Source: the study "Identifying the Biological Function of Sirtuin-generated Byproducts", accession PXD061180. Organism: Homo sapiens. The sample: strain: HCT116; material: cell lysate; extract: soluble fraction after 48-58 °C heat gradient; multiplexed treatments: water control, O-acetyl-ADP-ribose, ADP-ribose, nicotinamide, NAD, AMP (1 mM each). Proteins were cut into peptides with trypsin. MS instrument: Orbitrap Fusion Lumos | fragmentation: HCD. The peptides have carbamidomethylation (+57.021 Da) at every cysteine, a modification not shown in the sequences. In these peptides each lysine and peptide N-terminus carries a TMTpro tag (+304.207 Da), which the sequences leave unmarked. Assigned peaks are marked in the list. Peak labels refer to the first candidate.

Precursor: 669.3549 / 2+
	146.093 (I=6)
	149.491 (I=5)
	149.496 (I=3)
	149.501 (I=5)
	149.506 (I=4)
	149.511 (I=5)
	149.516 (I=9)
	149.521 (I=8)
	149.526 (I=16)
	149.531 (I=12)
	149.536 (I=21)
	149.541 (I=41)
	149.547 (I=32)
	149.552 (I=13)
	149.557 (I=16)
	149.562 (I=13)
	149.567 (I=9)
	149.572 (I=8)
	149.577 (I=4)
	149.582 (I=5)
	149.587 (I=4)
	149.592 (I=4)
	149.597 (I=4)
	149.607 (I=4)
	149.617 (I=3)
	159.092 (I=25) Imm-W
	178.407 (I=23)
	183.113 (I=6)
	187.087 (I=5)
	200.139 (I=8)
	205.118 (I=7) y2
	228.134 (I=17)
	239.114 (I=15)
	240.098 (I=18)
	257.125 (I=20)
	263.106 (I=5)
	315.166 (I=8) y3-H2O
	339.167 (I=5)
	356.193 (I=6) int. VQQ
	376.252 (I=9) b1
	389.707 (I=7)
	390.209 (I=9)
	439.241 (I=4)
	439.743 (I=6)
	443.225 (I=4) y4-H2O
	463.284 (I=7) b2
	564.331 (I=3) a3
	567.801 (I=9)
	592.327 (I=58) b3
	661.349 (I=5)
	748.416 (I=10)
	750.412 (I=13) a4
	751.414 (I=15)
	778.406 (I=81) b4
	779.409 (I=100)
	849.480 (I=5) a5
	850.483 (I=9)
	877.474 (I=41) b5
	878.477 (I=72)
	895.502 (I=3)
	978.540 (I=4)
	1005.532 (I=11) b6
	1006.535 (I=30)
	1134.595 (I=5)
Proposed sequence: ASEWVQQVS (confidence 99%)
Modified residues: only the fixed ones; Theoretical neutral mass: 1336.6948 Da; Mass error: +0.4 ppm; Intensity explained: 30%; Cleavages seen: 7 of 8; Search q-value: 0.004; Protein's organism: Homo sapiens; Measured neutral mass: 1336.695 Da; Termini: one end was not made by the enzyme